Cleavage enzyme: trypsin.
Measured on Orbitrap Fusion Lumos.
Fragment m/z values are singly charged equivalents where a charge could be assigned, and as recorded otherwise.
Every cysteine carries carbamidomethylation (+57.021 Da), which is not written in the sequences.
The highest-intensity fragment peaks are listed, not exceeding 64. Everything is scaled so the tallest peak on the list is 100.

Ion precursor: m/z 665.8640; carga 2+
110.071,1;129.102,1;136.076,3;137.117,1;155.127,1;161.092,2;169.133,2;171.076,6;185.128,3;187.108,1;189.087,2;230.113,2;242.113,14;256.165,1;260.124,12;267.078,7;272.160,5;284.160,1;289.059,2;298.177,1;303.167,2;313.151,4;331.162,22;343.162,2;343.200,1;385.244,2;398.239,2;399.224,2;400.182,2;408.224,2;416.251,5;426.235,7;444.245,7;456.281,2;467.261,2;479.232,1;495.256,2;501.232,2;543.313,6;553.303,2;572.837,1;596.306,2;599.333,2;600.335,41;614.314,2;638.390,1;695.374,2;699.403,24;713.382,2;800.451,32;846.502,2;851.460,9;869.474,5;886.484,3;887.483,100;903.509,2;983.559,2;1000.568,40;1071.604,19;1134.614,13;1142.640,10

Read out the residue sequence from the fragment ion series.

The precursor sits at m/z 665.8640 with charge 2+, so the neutral mass is 1329.713 Da.

Series: y; read from: C-terminus; start: water plus a proton (19.018):
y1 185.128: +166.110 = R(+10.01)
y2 272.160: +87.032 = S
y3 385.244: +113.084 = L/I
y4 456.281: +71.037 = A
y5 543.313: +87.032 = S
y6 600.335: +57.022 = G
y7 699.403: +99.068 = V
y8 800.451: +101.048 = T
y9 887.483: +87.032 = S
y10 1000.568: +113.085 = L/I
y11 1071.604: +71.036 = A
y12 1142.640: +71.036 = A
What is left from the last y ion to MH+: 188.08 = a gap, perhaps G + M, or S + T

b series | from N-terminus | start H+ (1.007):
b2 189.087: +188.080 = a gap, perhaps G + M, or S + T
b3 260.124: +71.037 = A
b4 331.162: +71.038 = A
b5 444.245: +113.083 = L/I

Putting the steps together: (188.080 Da)AALSTVGSALSR[+10.0083]. This is not a full sequence. Leu and Ile weigh the same, so both are written L.

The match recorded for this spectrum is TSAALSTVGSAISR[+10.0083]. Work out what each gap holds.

188.080 Da is TS, whose residues add up to 188.080.
Whole peptide: calculated 1329.713 Da, measured 1329.713.

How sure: secure, 99%
Ion assignments:
- 161.092: a(2)
- 171.076: b(2)-H2O
- 185.128: y(1)
- 189.087: b(2)
- 230.113: internal SAA
- 242.113: b(3)-H2O
- 256.165: internal AAL
- 260.124: b(3)
- 272.160: y(2)
- 303.167: a(4)
- 313.151: b(4)-H2O
- 331.162: b(4)
- 343.200: internal SAAL
- 385.244: y(3)
- 416.251: a(5)
- 426.235: b(5)-H2O
- 444.245: b(5)
- 456.281: y(4)
- 543.313: y(5)
- 600.335: y(6)
- 614.314: b(7)-H2O
- 699.403: y(7)
- 713.382: b(8)-H2O
- 800.451: y(8)
- 869.474: y(9)-H2O
- 887.483: y(9)
- 1000.568: y(10)
- 1071.604: y(11)
- 1142.640: y(12)